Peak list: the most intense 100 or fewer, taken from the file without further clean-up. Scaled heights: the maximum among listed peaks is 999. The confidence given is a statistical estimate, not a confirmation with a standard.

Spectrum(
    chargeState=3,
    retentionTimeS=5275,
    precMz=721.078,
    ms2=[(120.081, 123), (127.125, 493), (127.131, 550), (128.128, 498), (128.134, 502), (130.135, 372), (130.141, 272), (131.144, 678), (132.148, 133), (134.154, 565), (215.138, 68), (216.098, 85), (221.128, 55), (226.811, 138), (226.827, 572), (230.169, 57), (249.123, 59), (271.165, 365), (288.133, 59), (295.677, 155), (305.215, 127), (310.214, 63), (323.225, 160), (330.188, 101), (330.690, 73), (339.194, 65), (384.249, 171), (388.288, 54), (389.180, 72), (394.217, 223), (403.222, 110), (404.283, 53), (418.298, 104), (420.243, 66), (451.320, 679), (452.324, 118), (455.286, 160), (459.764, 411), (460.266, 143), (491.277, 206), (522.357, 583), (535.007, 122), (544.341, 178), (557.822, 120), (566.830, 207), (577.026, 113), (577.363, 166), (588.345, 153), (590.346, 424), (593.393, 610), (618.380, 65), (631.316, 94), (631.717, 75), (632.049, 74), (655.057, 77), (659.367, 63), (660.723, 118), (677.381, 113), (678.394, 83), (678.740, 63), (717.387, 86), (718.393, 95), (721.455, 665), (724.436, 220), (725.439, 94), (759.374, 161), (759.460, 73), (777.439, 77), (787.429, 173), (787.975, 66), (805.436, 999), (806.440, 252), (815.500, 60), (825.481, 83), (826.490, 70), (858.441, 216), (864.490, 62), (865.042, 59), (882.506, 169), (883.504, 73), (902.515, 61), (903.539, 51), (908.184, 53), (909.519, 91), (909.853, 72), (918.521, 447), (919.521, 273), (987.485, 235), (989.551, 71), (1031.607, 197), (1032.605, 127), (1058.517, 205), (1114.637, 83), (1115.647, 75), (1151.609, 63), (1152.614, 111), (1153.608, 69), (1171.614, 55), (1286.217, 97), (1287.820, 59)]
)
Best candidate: (tmtpro)-DAVSQIITFGTMAAK(tmtpro) (99%)
Elemental formula: C84[13C]14H163N19[15N]4O28S | Monoisotopic mass: 2160.2110 Da | Neutral mass: 2160.212 Da
Peak identities: 120.081 imm(F); 127.125 reporter; 127.131 reporter; 128.128 reporter; 128.134 reporter; 130.135 reporter; 130.141 reporter; 131.144 reporter; 132.148 reporter; 134.154 reporter; 215.138 int(IT); 216.098 int(SQ); 221.128 int(TF-CO); 249.123 int(TF); 305.215 cleaved tag; 420.243 b1; 451.320 y1; 452.324 y1+i; 491.277 b2; 522.357 y2; 590.346 b3; 593.393 y3; 659.367 b4-H2O; 677.381 b4; 724.436 y4; 725.439 y4+i; 777.439 y12-H2O²⁺; 787.429 b5-H2O; 805.436 b5; 806.440 b5+i; 825.481 y5; 826.490 y5+i; 864.490 y6-H2O; 882.506 y6; 883.504 y6+i; 918.521 b6; 919.521 b6+i; 1031.607 b7; 1032.605 b7+i; 1114.637 b8-H2O; 1115.647 b8-H2O+i

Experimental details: Digested with trypsin. Instrument for these spectra: Orbitrap Fusion Lumos.